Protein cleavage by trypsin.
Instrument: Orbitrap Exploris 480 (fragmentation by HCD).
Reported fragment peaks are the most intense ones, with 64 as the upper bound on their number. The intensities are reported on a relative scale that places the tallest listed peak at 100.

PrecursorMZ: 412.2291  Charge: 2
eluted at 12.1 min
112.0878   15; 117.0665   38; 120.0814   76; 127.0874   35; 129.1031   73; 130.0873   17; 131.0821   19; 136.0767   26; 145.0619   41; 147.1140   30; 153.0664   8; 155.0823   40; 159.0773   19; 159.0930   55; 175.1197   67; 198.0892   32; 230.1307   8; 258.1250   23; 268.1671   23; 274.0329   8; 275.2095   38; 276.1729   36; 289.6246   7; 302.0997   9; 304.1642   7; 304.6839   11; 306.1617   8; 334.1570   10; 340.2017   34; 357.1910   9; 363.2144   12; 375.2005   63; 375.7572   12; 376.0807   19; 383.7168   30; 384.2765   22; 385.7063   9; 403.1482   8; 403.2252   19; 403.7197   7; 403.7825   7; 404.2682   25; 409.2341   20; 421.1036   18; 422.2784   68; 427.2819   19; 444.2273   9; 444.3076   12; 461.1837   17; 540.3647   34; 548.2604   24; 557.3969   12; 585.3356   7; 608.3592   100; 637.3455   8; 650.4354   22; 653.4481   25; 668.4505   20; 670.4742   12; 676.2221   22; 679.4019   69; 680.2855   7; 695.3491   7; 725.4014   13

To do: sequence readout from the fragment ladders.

The precursor at m/z 412.2291 with charge 2+ has a neutral mass of 822.444 Da.

y ladder, read from the C-terminal end, beginning with water plus a proton (19.018):
y1 147.1140: +128.0962 = K
y2 275.2095: +128.0955 = K
y3 422.2784: +147.0689 = F
y4 608.3592: +186.0808 = W
y5 679.4019: +71.0427 = A
How far from the last y ion to MH+? 144.05 = a mass that would fit G + S

Sequence with mass gaps: [144.05 Da]AWFKK.

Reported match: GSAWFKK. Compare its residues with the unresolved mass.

GS weighs 144.053, for the gap of 144.05.
Its calculated mass is 822.439 Da, and the precursor gives 822.444.

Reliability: 0.99
Fragment annotation:
a2+: 117.0665
immonium F: 120.0814
y1-H2O+: 129.1031
y1-NH3+: 130.0873
int(SA-CO): 131.0821
b2+: 145.0619
y1+: 147.1140
int(SA): 159.0773
immonium W: 159.0930
b3-H2O+: 198.0892
int(AW-CO): 230.1307
int(AW): 258.1250
y2+: 275.2095
int(FK): 276.1729
y4++: 304.6839
int(WF-CO): 306.1617
int(WF): 334.1570
y5++: 340.2017
y6++: 383.7168
parent-H2O++: 403.2252
parent-NH3++: 403.7197
y3-H2O+: 404.2682
y3+: 422.2784
y4+: 608.3592
y5+: 679.4019